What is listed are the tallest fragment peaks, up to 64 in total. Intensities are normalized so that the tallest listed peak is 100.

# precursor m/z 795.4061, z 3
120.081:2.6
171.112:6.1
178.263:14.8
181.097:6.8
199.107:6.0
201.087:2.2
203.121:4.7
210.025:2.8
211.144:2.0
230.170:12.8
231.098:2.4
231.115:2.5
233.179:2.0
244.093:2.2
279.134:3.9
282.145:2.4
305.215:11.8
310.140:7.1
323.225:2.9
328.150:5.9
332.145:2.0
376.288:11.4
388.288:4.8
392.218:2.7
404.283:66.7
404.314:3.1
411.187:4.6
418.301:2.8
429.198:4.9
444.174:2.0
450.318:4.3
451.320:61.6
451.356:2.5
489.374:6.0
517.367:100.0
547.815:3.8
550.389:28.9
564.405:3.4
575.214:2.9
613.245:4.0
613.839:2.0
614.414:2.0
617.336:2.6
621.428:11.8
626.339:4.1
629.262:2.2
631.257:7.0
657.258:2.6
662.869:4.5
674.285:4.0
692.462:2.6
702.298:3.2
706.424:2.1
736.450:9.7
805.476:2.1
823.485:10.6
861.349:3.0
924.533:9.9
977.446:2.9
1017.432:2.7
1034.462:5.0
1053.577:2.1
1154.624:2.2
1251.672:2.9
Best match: VMAENEFGVGVPTETSDAVK(tmtpro)
Reliability: firm, 99%
Next best: none found
Formula: C97[13C]7H167N23[15N]2O36S
Precursor mass error: +2.6 ppm
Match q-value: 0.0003
Protein match: Titin (Ttn, A2ASS6)
Protein positions: 25978-25997
Taxon: Mus musculus
Neutral mass: 2383.196 Da
Residues whose order the peaks leave open: V1-M2, A3-E6, F7-V9
Ions assigned:
- immonium F, 120.081
- a2, 203.121
- b2, 231.115
- cleaved tag, 305.215
- int PTE-H2O, 310.140
- int PTE, 328.150
- int TET, 332.145
- int PTET, 429.198
- int AENE, 444.174
- y1, 451.320
- y2, 550.389
- y9-H2O^2, 617.336
- y3, 621.428
- y9^2, 626.339
- int PTETSD, 631.257
- b6-NH3, 657.258
- b6, 674.285
- y4, 736.450
- y5-H2O, 805.476
- y5, 823.485
- b8-NH3, 861.349
- y6, 924.533
- b9, 977.446
- b10-NH3, 1017.432
- b10, 1034.462
- y7, 1053.577
- y8, 1154.624
- y9, 1251.672

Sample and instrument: Organism of origin: Mus musculus. Digested with trypsin. Data were collected with HCD fragmentation on Orbitrap Fusion Lumos.